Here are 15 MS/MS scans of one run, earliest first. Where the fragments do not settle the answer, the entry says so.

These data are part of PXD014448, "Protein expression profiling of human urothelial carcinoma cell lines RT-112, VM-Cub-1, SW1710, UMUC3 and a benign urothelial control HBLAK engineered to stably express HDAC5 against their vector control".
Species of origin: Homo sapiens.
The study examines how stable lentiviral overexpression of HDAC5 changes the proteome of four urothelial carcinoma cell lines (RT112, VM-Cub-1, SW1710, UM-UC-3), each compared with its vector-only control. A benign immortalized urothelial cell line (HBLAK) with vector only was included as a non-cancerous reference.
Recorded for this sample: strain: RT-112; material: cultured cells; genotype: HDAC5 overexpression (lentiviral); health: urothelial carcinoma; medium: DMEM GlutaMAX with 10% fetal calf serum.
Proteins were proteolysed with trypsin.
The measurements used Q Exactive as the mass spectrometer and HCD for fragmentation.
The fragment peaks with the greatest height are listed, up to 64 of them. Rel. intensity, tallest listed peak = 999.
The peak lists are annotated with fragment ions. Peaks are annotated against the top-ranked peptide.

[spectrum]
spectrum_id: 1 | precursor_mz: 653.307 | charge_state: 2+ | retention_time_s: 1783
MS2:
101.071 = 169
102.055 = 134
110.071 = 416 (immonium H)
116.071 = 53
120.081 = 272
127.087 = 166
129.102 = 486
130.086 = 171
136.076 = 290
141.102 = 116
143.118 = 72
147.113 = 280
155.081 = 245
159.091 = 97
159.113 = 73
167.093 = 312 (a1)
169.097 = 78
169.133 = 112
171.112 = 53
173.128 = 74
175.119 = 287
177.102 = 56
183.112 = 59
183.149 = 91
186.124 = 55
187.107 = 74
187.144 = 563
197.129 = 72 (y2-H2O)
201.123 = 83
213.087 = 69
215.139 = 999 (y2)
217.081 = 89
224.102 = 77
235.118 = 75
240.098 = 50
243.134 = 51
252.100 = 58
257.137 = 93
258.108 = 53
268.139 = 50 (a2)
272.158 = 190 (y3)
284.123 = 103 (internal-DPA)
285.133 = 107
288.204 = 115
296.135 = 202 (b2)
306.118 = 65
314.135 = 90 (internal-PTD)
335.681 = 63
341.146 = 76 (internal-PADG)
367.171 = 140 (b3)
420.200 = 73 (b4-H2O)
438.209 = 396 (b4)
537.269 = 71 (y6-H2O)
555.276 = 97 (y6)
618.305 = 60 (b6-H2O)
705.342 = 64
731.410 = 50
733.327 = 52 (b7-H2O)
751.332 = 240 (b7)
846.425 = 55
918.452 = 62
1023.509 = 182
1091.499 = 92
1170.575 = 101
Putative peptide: [Carbamidomethyl]-HTAAPTDPADGPV (moderate, 65%) or H[Carbamidomethyl]TAAPTDPADGPV (very low, 5%)
Positional isomers that this scan does not fully resolve.

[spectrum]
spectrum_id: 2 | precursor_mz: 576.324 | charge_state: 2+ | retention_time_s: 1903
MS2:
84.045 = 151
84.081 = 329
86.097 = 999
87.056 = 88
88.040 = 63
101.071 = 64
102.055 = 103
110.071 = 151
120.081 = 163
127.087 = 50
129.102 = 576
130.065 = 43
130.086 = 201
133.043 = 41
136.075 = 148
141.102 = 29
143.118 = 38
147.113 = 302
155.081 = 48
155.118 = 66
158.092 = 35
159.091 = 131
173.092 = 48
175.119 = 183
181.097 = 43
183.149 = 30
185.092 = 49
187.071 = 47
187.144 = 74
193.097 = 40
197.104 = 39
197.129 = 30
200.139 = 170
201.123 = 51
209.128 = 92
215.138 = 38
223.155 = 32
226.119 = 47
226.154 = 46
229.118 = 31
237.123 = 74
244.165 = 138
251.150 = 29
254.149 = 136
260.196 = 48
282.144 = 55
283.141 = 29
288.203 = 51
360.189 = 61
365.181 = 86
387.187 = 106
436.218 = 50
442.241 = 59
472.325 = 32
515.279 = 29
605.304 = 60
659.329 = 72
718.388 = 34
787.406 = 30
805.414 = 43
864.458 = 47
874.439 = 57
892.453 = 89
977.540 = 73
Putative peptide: none found

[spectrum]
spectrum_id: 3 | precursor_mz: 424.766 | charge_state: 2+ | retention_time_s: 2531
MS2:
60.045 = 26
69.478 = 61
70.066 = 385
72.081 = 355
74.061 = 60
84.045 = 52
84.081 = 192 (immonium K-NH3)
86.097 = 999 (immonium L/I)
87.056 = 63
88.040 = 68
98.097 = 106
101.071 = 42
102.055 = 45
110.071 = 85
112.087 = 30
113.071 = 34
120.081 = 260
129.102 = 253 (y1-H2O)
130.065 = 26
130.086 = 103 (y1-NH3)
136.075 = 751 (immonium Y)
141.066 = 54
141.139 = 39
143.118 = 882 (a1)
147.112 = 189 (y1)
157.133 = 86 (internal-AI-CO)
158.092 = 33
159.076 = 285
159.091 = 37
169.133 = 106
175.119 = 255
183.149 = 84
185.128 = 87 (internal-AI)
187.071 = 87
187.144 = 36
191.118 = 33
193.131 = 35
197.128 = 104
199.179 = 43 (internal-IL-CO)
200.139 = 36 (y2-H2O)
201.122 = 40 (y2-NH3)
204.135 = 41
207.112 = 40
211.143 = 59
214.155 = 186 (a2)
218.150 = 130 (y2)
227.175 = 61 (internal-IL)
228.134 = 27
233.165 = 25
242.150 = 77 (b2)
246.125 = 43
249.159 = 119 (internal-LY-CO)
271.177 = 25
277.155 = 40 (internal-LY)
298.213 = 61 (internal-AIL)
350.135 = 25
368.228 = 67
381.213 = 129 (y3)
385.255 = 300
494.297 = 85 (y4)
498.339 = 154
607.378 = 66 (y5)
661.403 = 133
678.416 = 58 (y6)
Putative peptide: [Carbamidomethyl]-LAILYAK (moderate, 75%)

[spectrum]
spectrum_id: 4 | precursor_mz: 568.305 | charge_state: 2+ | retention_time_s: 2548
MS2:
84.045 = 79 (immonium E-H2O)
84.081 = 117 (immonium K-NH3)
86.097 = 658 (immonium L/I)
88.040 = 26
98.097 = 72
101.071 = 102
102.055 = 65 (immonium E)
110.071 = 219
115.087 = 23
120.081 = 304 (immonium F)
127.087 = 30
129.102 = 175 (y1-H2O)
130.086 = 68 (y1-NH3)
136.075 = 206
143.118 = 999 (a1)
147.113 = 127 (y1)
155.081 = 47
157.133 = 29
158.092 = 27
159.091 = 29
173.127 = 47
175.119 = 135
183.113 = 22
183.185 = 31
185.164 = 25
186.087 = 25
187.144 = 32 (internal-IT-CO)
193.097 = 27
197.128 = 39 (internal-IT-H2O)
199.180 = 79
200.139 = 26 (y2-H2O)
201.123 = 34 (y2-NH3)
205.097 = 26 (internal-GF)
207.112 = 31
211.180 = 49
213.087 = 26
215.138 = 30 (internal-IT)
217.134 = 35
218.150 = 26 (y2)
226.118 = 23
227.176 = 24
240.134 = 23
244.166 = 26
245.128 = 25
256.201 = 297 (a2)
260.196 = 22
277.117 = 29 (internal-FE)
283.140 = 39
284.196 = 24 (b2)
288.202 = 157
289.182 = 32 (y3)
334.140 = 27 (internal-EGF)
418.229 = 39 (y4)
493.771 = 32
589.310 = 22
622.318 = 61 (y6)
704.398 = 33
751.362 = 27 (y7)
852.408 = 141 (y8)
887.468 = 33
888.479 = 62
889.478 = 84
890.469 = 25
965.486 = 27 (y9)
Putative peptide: [Carbamidomethyl]-IITEGFEAAK (moderate, 75%)

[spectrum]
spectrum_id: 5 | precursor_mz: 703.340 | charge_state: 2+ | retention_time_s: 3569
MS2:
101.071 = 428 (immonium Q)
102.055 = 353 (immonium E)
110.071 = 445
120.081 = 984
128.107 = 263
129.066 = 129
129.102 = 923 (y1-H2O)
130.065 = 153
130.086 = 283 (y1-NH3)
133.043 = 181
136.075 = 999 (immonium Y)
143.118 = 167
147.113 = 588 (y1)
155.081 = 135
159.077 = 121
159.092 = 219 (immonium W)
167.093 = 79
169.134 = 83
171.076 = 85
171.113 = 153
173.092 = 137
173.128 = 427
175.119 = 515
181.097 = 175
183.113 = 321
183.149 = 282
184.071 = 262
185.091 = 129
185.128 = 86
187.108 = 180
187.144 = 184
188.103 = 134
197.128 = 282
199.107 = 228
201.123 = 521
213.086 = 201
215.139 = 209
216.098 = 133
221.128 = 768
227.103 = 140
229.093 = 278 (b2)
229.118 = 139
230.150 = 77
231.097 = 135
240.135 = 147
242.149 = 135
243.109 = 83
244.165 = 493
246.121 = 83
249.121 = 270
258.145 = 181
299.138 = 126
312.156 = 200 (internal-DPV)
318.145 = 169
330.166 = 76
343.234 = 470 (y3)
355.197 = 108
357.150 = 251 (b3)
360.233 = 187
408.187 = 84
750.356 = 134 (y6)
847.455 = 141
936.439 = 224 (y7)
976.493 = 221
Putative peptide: [Carbamidomethyl]-GNQLWEYDPVK (moderate, 70%)

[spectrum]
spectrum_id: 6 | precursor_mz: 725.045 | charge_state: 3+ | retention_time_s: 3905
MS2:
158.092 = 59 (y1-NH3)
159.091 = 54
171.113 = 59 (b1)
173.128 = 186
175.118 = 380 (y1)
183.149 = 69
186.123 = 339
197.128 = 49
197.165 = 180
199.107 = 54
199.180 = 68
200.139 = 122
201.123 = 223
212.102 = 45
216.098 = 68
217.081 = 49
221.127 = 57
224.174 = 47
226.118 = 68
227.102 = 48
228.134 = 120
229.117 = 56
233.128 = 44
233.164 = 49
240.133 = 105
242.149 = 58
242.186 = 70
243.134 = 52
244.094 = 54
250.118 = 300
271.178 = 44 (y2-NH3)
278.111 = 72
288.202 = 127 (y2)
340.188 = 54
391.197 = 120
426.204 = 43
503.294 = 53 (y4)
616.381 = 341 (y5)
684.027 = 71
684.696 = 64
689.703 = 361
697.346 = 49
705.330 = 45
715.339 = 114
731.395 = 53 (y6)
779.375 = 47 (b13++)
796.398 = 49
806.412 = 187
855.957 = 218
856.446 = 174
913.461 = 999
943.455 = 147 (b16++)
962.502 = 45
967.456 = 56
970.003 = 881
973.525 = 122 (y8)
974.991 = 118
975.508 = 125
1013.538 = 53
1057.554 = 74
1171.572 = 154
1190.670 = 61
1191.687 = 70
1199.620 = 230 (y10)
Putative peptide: [Acetyl]-KLDVSIEM[Oxidation]PEELDISQLR (very low, 30%)

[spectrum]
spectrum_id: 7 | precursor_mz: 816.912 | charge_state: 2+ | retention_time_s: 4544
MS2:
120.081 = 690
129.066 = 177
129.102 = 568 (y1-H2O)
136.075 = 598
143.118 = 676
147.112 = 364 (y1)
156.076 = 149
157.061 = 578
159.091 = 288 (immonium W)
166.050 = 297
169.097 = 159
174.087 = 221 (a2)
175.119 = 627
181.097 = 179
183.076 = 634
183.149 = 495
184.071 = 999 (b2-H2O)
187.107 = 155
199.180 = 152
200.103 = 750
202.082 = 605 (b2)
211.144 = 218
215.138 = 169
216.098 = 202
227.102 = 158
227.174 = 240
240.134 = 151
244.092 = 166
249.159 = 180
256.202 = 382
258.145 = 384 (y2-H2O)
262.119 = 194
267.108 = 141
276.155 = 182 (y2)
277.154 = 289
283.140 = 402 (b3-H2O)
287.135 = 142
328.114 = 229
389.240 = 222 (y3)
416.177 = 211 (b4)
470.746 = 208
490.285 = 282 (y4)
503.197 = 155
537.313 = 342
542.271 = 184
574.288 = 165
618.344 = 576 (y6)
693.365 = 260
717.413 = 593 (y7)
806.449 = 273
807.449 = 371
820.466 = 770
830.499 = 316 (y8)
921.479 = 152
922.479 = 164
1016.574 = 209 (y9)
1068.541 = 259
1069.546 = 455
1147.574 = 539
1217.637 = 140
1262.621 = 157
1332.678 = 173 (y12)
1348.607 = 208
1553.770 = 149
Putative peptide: [Carbamidomethyl]-GSVDSNWIVGATLEK (moderate, 75%)

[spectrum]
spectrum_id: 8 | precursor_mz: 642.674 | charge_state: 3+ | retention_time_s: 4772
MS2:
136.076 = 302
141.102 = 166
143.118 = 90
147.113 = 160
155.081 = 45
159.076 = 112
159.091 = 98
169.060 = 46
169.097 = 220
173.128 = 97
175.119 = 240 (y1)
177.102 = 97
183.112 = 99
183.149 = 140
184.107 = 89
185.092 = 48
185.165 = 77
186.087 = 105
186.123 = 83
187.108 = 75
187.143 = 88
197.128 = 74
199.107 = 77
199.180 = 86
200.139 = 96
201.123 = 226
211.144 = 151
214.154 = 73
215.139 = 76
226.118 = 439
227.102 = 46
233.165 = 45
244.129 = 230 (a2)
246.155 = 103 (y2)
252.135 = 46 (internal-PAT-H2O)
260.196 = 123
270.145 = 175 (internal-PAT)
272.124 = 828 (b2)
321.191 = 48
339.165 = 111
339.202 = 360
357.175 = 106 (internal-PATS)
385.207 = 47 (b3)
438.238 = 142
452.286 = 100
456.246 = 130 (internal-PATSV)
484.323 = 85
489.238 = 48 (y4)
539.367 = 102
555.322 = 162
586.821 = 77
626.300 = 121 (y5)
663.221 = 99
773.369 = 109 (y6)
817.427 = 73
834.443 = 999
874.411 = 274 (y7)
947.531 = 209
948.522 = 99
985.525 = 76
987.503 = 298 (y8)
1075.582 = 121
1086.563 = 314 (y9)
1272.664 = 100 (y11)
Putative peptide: [Carbamidomethyl]-VDLPATSVVITFHNEAR (moderate, 70%)

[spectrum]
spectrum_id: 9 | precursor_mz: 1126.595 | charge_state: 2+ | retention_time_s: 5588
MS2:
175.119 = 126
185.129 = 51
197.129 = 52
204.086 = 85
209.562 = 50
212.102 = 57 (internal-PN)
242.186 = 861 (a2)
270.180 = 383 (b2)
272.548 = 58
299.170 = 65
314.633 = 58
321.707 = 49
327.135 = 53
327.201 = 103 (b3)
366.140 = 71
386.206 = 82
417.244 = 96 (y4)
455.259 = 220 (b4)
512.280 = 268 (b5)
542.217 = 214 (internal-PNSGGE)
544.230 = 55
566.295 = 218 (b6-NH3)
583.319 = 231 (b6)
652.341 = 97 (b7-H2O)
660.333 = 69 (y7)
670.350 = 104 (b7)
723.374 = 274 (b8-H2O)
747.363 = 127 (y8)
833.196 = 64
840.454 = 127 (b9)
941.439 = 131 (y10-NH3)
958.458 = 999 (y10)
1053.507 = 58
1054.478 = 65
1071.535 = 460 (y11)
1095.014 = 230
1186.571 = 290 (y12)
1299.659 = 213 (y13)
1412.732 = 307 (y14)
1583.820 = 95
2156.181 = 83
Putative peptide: [Carbamidomethyl]-LVGQGASAVLLDLPNSGGEAQAK (moderate, 75%)

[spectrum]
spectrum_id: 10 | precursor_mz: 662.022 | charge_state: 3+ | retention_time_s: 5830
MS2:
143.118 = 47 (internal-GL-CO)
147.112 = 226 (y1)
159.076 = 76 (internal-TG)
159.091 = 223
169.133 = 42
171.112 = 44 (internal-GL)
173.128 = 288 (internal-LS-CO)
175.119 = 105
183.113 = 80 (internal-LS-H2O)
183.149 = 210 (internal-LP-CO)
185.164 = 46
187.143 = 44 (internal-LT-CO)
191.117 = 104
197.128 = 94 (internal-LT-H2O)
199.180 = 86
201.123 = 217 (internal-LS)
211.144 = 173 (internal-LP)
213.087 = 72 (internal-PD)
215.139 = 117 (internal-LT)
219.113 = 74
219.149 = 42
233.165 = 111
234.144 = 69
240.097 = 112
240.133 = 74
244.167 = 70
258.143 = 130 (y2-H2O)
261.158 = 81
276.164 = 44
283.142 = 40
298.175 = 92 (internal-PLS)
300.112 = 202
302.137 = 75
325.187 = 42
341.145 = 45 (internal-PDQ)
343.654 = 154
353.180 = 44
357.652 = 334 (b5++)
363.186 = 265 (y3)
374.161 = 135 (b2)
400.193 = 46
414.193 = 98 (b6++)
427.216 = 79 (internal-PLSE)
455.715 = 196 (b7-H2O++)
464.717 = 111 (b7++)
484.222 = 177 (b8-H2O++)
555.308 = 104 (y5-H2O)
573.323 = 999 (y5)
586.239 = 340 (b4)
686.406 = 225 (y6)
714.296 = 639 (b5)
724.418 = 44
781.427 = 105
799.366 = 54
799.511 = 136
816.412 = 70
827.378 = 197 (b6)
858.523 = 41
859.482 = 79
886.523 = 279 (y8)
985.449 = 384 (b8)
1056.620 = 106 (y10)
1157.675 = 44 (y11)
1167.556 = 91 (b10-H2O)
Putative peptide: [Carbamidomethyl]-C[Carbamidomethyl]RPDQLTGLSLLPLSEK (moderate, 75%)

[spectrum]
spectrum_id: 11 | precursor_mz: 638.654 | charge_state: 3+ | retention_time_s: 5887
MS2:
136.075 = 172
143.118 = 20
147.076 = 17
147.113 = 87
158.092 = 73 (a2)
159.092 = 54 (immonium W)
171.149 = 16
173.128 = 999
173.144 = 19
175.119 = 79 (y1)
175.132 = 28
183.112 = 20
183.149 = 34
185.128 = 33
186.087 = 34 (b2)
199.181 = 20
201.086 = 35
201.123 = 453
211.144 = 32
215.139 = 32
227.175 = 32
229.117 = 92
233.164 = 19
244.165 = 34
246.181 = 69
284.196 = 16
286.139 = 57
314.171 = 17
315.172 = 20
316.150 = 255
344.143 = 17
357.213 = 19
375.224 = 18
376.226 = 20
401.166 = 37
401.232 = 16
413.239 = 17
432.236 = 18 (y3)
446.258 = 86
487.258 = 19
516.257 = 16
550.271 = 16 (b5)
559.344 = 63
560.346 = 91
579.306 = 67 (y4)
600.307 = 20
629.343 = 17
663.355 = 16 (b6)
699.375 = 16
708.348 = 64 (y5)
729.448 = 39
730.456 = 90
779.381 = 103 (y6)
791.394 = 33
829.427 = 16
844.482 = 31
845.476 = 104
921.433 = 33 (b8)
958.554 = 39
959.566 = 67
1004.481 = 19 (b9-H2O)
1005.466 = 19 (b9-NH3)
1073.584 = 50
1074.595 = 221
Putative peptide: [Carbamidomethyl]-GANLHLEETLAEFWAR (low, 40%)

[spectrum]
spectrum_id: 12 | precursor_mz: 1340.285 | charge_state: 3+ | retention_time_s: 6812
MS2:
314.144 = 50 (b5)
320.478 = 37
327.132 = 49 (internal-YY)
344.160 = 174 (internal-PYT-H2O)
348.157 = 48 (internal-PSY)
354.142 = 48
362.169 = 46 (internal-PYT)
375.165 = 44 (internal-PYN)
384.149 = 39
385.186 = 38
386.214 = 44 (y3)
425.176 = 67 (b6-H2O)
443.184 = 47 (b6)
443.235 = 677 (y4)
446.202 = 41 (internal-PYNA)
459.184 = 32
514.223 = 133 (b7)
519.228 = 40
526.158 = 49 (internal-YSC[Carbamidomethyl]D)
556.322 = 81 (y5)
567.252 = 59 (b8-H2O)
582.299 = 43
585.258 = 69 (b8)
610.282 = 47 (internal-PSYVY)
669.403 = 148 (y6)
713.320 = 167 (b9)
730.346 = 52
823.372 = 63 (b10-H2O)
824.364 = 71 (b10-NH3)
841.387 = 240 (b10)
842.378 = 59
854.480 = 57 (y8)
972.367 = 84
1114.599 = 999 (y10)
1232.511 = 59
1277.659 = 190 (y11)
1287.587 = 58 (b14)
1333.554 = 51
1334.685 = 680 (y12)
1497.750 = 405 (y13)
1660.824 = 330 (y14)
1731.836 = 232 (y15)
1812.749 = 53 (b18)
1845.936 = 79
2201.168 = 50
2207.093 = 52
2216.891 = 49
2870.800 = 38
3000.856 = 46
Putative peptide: GGGAAEAAQQPSYVYSC[Carbamidomethyl]DPYTLAYYGYPYNALIGPNR isolated at M+1 (very high, 99%)

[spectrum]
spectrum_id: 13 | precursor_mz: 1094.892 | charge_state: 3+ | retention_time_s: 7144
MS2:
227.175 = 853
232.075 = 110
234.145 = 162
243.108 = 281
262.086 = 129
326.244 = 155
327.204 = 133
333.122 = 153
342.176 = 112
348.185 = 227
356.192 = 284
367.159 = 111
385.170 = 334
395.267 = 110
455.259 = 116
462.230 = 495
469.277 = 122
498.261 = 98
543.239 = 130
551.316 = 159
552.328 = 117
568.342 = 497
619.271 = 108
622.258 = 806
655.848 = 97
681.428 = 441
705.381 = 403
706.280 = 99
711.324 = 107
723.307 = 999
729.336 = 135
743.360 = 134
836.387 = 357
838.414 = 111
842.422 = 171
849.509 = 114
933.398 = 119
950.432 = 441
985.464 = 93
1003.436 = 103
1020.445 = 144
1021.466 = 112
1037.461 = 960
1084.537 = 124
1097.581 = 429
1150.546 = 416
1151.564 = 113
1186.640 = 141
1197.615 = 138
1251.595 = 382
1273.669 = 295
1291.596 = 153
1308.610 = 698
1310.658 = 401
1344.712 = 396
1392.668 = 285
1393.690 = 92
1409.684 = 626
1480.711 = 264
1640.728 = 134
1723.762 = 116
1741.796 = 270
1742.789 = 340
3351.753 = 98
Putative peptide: none found

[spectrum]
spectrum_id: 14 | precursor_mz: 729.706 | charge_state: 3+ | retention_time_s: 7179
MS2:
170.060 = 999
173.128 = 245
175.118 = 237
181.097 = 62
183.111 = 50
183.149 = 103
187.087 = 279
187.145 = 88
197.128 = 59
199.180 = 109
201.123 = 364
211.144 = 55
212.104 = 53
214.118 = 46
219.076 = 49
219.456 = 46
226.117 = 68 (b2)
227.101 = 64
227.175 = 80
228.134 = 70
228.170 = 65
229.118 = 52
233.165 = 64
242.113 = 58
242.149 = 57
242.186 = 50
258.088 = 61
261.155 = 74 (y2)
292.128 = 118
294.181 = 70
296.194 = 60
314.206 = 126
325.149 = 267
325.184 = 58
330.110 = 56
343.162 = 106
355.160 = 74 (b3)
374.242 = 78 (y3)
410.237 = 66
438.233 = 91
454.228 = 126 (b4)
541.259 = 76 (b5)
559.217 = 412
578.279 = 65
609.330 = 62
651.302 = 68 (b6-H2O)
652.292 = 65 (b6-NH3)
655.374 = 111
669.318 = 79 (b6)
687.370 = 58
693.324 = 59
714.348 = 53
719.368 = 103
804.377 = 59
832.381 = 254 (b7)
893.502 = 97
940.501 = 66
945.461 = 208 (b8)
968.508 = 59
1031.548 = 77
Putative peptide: [Carbamidomethyl]-APEVSQYIYQVYDSILKN (moderate, 70%)

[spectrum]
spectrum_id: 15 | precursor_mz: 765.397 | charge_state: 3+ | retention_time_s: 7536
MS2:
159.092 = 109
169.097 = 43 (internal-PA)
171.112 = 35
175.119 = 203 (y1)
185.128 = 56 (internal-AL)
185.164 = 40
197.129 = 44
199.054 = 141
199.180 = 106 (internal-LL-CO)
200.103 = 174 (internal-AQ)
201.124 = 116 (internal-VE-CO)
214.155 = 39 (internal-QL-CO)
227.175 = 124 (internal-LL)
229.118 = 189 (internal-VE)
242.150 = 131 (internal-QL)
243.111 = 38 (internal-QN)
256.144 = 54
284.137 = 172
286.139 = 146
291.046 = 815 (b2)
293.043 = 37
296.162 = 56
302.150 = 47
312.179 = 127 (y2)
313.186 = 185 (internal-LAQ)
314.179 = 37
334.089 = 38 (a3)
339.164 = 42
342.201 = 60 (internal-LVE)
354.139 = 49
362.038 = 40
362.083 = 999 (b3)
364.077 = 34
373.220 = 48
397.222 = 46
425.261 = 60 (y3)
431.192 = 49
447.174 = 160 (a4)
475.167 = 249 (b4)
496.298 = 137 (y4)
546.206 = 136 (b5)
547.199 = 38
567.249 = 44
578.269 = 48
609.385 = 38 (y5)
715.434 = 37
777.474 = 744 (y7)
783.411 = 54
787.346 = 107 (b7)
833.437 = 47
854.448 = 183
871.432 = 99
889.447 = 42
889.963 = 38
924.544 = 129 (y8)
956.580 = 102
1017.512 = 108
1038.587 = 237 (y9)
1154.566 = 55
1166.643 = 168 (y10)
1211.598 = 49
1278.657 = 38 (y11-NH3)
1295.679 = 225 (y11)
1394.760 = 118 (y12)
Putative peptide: C[Pyro-carbamidomethyl]M[Oxidation]ALAQLLVEQNFPAIAIHR (high, 90%)